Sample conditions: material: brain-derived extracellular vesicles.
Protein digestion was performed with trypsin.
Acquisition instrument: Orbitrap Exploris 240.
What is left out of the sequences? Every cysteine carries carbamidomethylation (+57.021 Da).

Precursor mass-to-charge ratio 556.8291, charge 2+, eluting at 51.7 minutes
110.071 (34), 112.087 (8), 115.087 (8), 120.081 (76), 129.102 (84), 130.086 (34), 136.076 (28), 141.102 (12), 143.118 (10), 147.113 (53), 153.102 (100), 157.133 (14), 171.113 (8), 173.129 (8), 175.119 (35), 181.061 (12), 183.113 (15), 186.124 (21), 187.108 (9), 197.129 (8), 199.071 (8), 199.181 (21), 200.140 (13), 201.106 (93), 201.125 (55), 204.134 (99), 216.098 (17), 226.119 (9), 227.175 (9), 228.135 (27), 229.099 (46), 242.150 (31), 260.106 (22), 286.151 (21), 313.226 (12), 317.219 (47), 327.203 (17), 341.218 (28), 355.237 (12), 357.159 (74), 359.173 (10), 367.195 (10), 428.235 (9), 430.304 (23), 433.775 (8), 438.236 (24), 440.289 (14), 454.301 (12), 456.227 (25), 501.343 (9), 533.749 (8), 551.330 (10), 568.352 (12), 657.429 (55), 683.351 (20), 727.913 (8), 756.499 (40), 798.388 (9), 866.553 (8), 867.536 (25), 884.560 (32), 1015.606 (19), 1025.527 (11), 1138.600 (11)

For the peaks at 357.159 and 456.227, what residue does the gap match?
Here the gap is 99.068, a match for valine (V) with its residue mass of 99.068.

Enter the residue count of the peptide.
A total of 11 residues.

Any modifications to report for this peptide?
None to report.

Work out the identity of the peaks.
y(1) = 147.113 | y(2) = 204.134 | y(3) = 317.219 | y(4) = 430.304 | y(5) = 501.343 | y(7) = 657.429 | y(8) = 756.499 | y(9) = 884.560 | y(10) = 1015.606 | b(2) = 229.099 | b(3) = 357.159 | b(4) = 456.227 | b(7) = 683.351 | y(1)-H2O = 129.102 | y(1)-NH3 = 130.086 | y(2)-H2O = 186.124 | y(2)-NH3 = 187.108 | y(9)-NH3 = 867.536 | a(2) = 201.106 | a(4) = 428.235 | int. IG-CO = 143.118 | int. IG = 171.113 | int. LI-CO = 199.181 | int. QV-CO = 200.140 | int. LI = 227.175 | int. QV = 228.135 | int. GAL = 242.150 | int. MQ = 260.106 | int. QVV = 327.203 | int. VGAL = 341.218 | int. GALI = 355.237 | int. MQV = 359.173

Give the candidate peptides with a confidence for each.
PMQVVGALIGK, 99%

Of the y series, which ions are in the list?
y1, y2, y3, y4, y5, y7, y8, y9 and y10.

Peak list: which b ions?
b2, b3, b4 and b7.

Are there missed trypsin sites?
None present.

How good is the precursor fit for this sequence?
+1.2 ppm, based on a calculated m/z of 556.8285.